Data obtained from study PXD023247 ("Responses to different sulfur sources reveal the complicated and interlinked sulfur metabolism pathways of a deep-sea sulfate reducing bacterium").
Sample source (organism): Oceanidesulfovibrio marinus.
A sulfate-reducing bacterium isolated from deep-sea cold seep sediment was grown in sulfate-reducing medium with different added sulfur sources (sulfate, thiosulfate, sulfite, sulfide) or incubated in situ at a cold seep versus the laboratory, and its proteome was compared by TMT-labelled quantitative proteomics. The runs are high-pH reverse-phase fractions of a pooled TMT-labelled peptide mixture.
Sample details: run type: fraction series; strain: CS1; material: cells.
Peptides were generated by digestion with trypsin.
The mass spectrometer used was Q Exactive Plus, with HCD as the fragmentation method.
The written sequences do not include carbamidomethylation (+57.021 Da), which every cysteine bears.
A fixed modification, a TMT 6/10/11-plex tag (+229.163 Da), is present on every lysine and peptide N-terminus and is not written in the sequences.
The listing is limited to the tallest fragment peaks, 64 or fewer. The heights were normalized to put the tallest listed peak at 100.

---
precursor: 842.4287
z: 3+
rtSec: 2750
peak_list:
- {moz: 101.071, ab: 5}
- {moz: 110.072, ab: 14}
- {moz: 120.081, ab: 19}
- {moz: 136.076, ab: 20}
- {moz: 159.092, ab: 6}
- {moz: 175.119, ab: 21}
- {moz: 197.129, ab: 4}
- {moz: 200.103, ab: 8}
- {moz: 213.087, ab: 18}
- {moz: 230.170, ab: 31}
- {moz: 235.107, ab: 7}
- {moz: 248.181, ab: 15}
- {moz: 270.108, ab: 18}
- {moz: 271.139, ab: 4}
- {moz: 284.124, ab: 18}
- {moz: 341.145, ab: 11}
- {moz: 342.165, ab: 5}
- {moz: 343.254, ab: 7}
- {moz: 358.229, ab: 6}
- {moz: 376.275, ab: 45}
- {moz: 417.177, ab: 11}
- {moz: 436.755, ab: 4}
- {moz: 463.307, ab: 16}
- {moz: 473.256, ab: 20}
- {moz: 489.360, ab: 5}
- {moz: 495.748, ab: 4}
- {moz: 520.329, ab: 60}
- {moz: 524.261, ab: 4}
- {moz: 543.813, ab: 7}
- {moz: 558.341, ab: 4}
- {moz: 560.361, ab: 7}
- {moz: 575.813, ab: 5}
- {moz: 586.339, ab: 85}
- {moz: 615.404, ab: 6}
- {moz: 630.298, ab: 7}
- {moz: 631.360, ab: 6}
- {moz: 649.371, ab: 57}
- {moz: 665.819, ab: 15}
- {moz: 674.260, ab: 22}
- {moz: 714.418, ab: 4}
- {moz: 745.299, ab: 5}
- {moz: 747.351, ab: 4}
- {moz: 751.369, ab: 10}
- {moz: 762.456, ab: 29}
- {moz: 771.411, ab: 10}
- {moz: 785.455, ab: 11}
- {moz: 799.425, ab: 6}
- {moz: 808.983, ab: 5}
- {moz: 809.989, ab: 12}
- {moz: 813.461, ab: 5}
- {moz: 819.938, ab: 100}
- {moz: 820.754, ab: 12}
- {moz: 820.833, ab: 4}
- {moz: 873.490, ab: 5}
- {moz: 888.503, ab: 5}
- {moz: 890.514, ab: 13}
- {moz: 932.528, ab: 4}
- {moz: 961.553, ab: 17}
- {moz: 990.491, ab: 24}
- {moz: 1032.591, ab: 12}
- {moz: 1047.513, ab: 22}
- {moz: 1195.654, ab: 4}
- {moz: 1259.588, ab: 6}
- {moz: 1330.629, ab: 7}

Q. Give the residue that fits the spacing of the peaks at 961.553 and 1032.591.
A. The peaks are 71.038 apart, matching alanine (A) with residue mass 71.037.

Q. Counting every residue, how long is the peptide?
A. Its length is 19 residues.

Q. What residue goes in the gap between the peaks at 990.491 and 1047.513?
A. With a residue mass of 57.021, glycine (G) matches the gap of 57.022.

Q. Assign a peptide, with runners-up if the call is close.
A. QDIPCFGPDAYAAQLEGSK
How sure: 99%

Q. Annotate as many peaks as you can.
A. 586.34 -> b3; 520.33 -> y3; 649.37 -> y4; 376.28 -> y1; 230.17 -> tag ion; 762.46 -> y5; 990.49 -> b6; 1047.51 -> b7; 674.26 -> PCFGPD internal; 473.26 -> b2; 136.08 -> imm Y; 120.08 -> imm F; 270.11 -> GPD internal; 284.12 -> PDA internal; 213.09 -> PD internal; 961.55 -> y7; 463.31 -> y2; 890.51 -> y6; 1032.59 -> y8; 417.18 -> FGPD internal; 341.15 -> GPDA internal; 200.10 -> AQ internal; 1330.63 -> b10; 235.11 -> AY internal; 358.23 -> b1; 631.36 -> y4-H2O; 1259.59 -> b9; 873.49 -> y6-NH3; 101.07 -> imm Q; 558.34 -> a3; 436.76 -> y6-H2O++; 271.14 -> AAQ internal; 1195.65 -> y9

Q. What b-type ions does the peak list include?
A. b1, b2, b3, b6, b7, b9 and b10.